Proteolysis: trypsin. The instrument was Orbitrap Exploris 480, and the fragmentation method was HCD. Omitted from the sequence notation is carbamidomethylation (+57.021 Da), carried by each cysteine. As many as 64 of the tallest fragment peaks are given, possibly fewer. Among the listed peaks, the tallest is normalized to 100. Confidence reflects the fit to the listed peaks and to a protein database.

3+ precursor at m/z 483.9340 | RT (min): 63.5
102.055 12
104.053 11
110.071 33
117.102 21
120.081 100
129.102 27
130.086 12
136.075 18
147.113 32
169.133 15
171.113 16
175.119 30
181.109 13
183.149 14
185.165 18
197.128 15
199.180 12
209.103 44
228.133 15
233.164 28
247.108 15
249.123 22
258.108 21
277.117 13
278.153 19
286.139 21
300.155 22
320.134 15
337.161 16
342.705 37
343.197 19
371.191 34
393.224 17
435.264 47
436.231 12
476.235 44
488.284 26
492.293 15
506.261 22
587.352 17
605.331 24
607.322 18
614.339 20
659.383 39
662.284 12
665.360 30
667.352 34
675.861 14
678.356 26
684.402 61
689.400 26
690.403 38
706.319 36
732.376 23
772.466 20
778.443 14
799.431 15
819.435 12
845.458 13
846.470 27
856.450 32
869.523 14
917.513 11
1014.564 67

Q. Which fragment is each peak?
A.
147.113	y1
278.153	y2
506.261	y4
605.331	y5
846.470	y8
917.513	y9
1014.564	y10
675.861	y13++
228.133	b2
436.231	b4
732.376	b8
845.458	b9
129.102	y1-H2O
130.086	y1-NH3
667.352	y13-NH3++
337.161	internal QAH
102.055	immonium E
104.053	immonium M
110.071	immonium H

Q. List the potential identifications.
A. VQAHPAGALVEVMK
Certainty: 99%
Lower-ranked matches: none close

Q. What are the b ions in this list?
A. b2, b4, b8 and b9.